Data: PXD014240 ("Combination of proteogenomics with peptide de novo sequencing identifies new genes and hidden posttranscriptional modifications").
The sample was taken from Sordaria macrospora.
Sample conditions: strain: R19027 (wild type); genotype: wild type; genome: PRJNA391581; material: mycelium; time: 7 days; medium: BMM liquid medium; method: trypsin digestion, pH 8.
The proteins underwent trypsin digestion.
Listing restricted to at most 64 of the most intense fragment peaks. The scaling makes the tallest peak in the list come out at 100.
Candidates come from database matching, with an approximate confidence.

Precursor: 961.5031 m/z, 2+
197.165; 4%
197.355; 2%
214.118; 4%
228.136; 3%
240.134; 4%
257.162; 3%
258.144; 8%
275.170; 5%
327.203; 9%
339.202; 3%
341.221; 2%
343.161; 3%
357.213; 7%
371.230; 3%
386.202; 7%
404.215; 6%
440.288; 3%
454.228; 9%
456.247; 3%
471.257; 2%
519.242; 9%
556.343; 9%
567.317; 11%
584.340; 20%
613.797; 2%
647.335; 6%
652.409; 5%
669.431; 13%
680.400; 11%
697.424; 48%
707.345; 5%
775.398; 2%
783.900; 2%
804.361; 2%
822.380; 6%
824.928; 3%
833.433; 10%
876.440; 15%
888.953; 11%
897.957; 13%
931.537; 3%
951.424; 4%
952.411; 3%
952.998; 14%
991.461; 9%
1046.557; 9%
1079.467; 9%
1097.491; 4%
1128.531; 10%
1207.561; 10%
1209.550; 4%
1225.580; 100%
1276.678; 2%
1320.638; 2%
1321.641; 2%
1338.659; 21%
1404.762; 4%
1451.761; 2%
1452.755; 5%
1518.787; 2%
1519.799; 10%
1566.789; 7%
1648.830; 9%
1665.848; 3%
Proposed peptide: KEVNILPHDTQKDEQK, 99%
PTMs: none | Molecular formula: C82H136N24O29 | Calculated monoisotopic mass: 1920.9905 Da | Precursor error: +0.6 ppm | Backbone bonds with an ion: 13 of 15 | Protein: Conidiation-specific protein 6 (SMACR_05208, A0A8S8ZSI3) | Position in protein: 10-25 | Order not shown by the fragments: K1-E2, Q15-K16
Explained peaks: 1225.580 y10, 697.424 b6, 1338.659 y11, 584.340 b5, 876.440 y7, 952.998 precursor-NH3^2+, 669.431 a6, 680.400 b6-NH3, 567.317 b5-NH3, 1207.561 y10-H2O, 1128.531 y9, 1046.557 b9, 991.461 y8, 556.343 a5, 327.203 internal-VNI, 519.242 y4, 454.228 b4-NH3, 258.144 b2, 357.213 b3, 386.202 y3-H2O, 647.335 y5, 404.215 y3, 275.170 y2, 707.345 internal-PHDTQK, 240.134 b2-H2O, 214.118 internal-VN, 931.537 b8, 456.247 internal-EVNI, 343.161 internal-EVN, 440.288 internal-VNIL, 257.162 y2-H2O, 339.202 b3-H2O, 228.136 internal-NI, 471.257 b4, 775.398 y6, 1321.641 y11-NH3, 341.221 internal-NIL, 1451.761 y12, 1518.787 b13, 1320.638 y11-H2O